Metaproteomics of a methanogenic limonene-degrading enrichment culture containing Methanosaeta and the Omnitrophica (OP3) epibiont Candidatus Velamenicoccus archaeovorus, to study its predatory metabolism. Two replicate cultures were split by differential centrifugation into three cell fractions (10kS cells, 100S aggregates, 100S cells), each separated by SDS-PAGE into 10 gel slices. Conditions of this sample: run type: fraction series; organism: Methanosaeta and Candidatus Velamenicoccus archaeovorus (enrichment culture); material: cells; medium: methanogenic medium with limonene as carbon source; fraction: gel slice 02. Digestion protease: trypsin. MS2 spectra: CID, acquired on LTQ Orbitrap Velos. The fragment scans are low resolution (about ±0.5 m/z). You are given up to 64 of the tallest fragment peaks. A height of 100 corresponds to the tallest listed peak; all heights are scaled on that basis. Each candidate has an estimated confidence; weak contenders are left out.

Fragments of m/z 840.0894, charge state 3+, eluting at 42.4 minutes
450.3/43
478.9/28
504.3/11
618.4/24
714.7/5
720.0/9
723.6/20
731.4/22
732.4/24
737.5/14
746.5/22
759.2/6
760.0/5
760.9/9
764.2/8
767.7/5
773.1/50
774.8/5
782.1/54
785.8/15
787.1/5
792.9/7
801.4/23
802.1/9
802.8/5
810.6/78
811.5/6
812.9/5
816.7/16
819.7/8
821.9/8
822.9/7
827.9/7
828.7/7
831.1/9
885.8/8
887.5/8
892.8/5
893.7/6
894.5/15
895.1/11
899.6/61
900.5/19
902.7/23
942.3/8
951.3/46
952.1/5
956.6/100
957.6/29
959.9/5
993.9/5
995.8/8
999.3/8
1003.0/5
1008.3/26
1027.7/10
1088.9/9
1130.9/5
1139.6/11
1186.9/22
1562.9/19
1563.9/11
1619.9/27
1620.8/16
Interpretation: AAVTGDTVGDPYKDTAGPAINPM[+15.9949]IK
Match confidence: very strong
Precursor mass error: +1.7 ppm; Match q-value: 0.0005
Peaks accounted for: y8^2 at 450.3, y9^2 at 478.9, y4 at 504.3, y5 at 618.4, y6 at 731.4, b15-18^2 at 737.5, b15^2 at 746.5, b16-18^2 at 773.1, b16^2 at 782.1, y23^3 at 792.9, b17-18^2 at 801.4, b17^2 at 810.6, y15^2 or y24^3 at 816.7, b10 at 887.5, y17-18^2 at 893.7, b19^2 at 894.5, y8 at 899.6, y8+i at 900.5, y17^2 at 902.7, b20^2 at 951.3, y9 at 956.6, y9+i at 957.6, b21^2 at 1008.3, y10 at 1027.7, y21^2 at 1088.9, b24^2 at 1186.9, b16 at 1562.9, b16+i at 1563.9, b17 at 1619.9, b17+i at 1620.8